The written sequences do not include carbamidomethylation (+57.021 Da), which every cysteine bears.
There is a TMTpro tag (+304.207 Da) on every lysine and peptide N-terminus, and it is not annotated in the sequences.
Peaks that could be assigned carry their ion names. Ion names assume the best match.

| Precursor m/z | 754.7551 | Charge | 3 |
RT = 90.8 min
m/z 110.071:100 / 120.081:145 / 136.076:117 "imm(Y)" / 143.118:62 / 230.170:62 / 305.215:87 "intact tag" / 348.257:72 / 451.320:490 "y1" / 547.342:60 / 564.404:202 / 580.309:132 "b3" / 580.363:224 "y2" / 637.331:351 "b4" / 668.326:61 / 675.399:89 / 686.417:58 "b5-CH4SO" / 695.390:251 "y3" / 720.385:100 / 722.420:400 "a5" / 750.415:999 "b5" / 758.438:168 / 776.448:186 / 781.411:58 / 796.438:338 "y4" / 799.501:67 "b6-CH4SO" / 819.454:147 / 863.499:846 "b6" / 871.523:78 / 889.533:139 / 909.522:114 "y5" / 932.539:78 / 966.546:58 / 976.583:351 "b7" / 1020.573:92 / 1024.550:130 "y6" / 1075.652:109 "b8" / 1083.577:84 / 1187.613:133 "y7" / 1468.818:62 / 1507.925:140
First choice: GAM[Oxidation]GIILVYDITDEK
Est. probability: 99%
PTMs: oxidation on M3
Theoretical neutral mass: 2261.2474 Da
Explained intensity: 70%
Backbone bonds with an ion: 12 of 14
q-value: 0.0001
Protein: Ras-related protein Rab-13 (Rab13, P35286)
Protein positions: 80-94
Taxon: Rattus norvegicus
Observed mass: 2261.243 Da

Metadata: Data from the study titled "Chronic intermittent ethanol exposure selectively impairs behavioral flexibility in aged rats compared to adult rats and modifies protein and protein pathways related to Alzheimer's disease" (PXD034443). The biological material was derived from Rattus norvegicus. Conditions of this sample: material: hippocampus; time: aged (70 weeks old at start); tmt mix: ethanol gavage and water gavage rats; fraction: 3. Digested with trypsin. The peptides were measured on Q Exactive HF.